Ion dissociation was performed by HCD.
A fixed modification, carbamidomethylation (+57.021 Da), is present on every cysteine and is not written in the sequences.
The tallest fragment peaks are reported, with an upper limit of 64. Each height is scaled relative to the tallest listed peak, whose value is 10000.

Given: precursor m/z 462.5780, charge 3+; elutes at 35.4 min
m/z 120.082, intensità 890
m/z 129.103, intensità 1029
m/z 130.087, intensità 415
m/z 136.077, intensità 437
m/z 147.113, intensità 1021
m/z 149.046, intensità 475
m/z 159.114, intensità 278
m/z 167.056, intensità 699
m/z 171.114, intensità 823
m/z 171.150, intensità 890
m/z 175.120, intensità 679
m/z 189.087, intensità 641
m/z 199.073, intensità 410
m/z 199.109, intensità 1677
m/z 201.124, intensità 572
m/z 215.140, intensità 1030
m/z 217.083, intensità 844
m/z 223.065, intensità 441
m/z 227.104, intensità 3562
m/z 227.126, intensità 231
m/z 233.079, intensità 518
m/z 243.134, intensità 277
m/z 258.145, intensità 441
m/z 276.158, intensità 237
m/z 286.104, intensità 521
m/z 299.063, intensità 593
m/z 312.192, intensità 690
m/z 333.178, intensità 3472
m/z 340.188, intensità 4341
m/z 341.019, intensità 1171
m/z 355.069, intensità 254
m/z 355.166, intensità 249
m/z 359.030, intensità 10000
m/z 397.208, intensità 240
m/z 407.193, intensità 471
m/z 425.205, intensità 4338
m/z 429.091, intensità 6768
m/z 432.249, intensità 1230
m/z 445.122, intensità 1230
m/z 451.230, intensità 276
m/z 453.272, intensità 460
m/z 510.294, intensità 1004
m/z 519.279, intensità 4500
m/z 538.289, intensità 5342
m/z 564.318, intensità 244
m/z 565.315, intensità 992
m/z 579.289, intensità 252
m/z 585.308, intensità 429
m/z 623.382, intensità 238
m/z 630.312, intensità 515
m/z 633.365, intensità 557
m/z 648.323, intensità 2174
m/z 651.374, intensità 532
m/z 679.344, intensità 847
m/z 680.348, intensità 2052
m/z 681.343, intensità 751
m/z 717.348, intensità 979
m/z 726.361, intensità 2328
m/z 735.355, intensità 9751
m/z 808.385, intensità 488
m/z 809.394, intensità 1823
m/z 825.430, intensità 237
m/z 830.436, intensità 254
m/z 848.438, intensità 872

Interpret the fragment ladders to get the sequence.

Since the precursor at m/z 462.5780 has charge 3+, its neutral mass is 1384.712 Da.

The y ions, taken from the C-terminus, build up from water plus a proton (19.018):
y1 147.113: +128.095 = K
y2 276.158: +129.045 = E
y3 333.178: +57.020 = G
y4 432.249: +99.071 = V
y5 519.279: +87.030 = S
y6 648.323: +129.044 = E
y7 735.355: +87.032 = S
y8 848.438: +113.083 = L/I
Interval from the last y ion to the full peptide (MH+): 537.28 = a gap that this step does not resolve

b series (read from the N-terminus; start 1.007, a proton):
b2 199.109: +198.102 = a gap that fits P + T (order open)
b4 425.205: +226.096 = a gap that fits E + P (order open)
b5 538.289: +113.084 = L/I
b6 651.374: +113.085 = L/I

These singly charged ions give only part of the sequence: {198.102}{226.096}LLSESVGEK. Read L as L or I.

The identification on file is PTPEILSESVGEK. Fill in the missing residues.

- PT: calculated 198.100, observed 198.102
- PE: calculated 226.095, observed 226.096
Total: 1384.709 Da calculated, 1384.712 Da from the precursor.

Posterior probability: 99%
Annotated peaks:
mz,ion
735.355,y7
538.289,b5
519.279,y5
340.188,internal-PEI
425.205,b4
227.104,internal-PE
333.178,y3
648.323,y6
199.109,b2
432.249,y4
215.140,internal-EI-CO
129.103,y1-H2O
147.113,y1
510.294,a5
717.348,y7-H2O
848.438,y8
217.083,internal-SE
171.114,a2
189.087,internal-SE-CO
201.124,internal-LS
633.365,b6-H2O
651.374,b6
630.312,y6-H2O
407.193,b4-H2O
453.272,internal-PEIL
258.145,y2-H2O
585.308,y11-H2O^2
130.087,y1-NH3
199.073,internal-SE-H2O
243.134,internal-EI
830.436,y8-H2O
397.208,a4
623.382,a6
276.158,y2